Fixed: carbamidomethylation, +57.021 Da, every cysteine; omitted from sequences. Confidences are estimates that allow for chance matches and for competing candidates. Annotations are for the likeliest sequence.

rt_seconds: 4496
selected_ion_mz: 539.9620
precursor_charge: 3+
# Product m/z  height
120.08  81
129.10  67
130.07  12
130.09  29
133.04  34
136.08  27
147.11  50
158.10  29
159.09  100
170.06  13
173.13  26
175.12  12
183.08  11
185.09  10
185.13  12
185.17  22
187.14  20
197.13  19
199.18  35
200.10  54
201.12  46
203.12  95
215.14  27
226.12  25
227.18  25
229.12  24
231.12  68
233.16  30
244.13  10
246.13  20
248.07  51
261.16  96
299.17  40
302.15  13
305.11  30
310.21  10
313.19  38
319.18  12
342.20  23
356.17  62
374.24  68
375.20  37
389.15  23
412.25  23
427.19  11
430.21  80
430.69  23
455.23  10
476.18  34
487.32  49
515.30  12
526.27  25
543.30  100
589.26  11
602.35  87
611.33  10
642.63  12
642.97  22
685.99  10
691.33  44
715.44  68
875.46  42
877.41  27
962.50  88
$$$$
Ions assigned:
ion	m/z
y_1	147.11
y_2	261.16
y_3	374.24
y_4	487.32
y_5	602.35
y_6	715.44
y_7	875.46
y_8	962.50
b_2	231.12
b_3	302.15
b_4	430.21
b_5	543.30
y_1-H2O	129.10
y_1-NH3	130.09
y_2-NH3	244.13
b_5-NH3	526.27
a_2	203.12
a_5	515.30
internal IS-CO	173.13
internal LI-CO	199.18
internal AQ	200.10
internal IS	201.12
internal LI	227.18
internal LD	229.12
internal SC	248.07
internal VAQ	299.17
internal AQL	313.19
internal LDI	342.20
internal CLD	389.15
internal VAQL	412.25
internal SCLD	476.18
immonium C(cam)	133.04
Best candidate: MVAQLISCLDILNK - 99%
Modifications: only the fixed ones
Calculated monoisotopic mass: 1616.8630 Da
Error: +0.7 ppm
Explained intensity: 65%
Bonds covered: 12 of 13
Protein's organism: Psylliodes chrysocephalus
Observed mass: 1616.864 Da

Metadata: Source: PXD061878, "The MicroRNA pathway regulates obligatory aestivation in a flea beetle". The sample was sourced from Psylliodes chrysocephalus. Sample details: material: whole body, adult females (pool of 4). Enzyme used for proteolysis: trypsin. Instrument: Q Exactive; fragmentation: HCD.